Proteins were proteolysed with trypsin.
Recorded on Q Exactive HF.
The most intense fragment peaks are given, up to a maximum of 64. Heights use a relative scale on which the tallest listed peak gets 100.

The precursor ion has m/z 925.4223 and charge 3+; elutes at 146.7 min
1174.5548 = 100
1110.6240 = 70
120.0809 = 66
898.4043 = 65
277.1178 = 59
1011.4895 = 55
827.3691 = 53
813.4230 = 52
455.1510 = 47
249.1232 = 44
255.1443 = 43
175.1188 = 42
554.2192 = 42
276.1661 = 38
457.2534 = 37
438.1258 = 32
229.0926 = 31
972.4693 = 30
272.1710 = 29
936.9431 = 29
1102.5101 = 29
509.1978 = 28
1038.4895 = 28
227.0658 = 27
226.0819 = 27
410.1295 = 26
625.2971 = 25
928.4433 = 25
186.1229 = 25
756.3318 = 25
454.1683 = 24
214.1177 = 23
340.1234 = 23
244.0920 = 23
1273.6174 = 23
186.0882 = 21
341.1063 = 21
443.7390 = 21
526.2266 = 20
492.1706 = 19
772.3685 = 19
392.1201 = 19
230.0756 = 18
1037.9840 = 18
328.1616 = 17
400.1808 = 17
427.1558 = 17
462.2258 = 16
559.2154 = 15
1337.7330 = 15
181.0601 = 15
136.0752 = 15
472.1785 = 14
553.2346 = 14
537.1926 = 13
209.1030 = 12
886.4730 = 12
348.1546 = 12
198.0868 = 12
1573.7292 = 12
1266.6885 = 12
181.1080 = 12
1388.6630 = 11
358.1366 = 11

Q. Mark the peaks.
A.
  175.1188 y1
  226.0819 b2-H2O
  227.0658 b2-NH3
  244.0920 b2
  255.1443 y2-NH3
  272.1710 y2
  328.1616 int(NNV)
  340.1234 b3-H2O
  341.1063 b3-NH3
  358.1366 b3
  454.1683 b4-H2O
  455.1510 b4-NH3
  457.2534 y4
  472.1785 b4
  553.2346 b5-H2O
  554.2192 b5-NH3
  772.3685 y13++
  813.4230 y7
  928.4433 y8
  936.9431 y16++
  972.4693 y17++
  1037.9840 y18++
  1038.4895 y18++ 13C
  1102.5101 y19++

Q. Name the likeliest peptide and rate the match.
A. QDNNVEMASLEAC(+57.02)IRDDLNENAPR
Conf.: confident
Apparently also in the isolation window: FEANNVYLAAMYGETR [z=2] - y2 276.1661, b2 277.1178, b3 348.1546, y5 625.2971, y6 756.3318, y7 827.3691, y8 898.4043, y9 1011.4895, y10 1174.5548, y11 1273.6174